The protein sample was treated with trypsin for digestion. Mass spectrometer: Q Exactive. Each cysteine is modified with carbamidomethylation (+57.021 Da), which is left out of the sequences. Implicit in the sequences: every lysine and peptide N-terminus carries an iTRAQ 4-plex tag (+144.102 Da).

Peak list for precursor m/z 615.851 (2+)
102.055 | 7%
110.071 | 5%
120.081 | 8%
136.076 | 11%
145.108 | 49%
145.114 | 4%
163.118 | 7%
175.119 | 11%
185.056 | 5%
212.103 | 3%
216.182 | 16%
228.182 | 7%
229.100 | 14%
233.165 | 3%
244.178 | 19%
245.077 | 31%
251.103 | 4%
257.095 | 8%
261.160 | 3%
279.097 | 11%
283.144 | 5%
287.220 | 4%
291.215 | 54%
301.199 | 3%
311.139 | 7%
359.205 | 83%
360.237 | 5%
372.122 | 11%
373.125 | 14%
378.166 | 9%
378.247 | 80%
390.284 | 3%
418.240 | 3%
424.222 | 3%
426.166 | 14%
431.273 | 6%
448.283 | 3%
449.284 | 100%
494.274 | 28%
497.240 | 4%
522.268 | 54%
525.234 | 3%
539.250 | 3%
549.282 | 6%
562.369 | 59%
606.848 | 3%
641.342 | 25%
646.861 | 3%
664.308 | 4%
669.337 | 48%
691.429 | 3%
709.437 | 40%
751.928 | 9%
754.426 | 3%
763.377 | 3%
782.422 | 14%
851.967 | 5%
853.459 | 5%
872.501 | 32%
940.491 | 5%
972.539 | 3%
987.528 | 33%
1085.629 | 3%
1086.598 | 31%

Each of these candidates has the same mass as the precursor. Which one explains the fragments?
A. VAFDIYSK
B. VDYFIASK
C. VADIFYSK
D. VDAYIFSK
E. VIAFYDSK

VDYFIASK, option B. b and y ions with a match: 7 for A, 14 for B, 7 for C, 9 for D and 7 for E.

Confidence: secure, 99%
Fragment annotation: y1 291.215, y2 378.247, y3 449.284, y4 562.369, y5 709.437, y6 872.501, y7 987.528, b1 244.178, b2 359.205, b3 522.268, b4 669.337, b5 782.422, b6 853.459, b7 940.491, y2-H2O 360.237, y3-H2O 431.273, y5-H2O 691.429, a1 216.182, a4 641.342, a5 754.426, precursor-H2O²⁺ 606.848, internal-FI-CO 233.165, internal-DY-CO 251.103, internal-FI 261.160, internal-DY 279.097, internal-YF-CO 283.144, internal-YF 311.139, internal-YFI 424.222, internal-DYF 426.166, internal-DYFI 539.250, imm. F 120.081, imm. Y 136.076, whole tag 145.108